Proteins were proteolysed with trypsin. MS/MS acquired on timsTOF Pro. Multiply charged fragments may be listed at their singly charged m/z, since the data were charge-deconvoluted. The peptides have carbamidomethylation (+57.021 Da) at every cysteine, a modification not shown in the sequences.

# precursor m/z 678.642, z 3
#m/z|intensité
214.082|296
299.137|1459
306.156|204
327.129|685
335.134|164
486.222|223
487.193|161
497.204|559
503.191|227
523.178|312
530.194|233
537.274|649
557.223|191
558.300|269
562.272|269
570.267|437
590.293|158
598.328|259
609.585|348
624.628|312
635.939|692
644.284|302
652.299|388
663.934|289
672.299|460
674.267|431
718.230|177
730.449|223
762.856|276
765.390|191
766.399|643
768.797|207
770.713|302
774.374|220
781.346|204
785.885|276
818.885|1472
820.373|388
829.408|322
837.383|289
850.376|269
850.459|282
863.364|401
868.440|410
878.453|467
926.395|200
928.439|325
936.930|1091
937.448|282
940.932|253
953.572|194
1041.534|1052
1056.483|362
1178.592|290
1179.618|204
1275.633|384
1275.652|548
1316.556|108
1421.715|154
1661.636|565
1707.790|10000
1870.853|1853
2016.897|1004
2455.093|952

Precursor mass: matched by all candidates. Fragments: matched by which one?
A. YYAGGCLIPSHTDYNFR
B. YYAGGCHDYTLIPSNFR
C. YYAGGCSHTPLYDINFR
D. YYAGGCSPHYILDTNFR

Choice D, YYAGGCSPHYILDTNFR. Matched fragment ions of the b and y series: 4 for A, 4 for B, 5 for C and 11 for D.

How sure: 99%
Assignments:
a2 299.14
b2 327.13
b9++ 497.20
y4 537.27
y5 652.30
y6 765.39
y14++ 818.89
y8 1041.53
y9 1178.59
y10 1275.65
y15 1707.79
y16 1870.85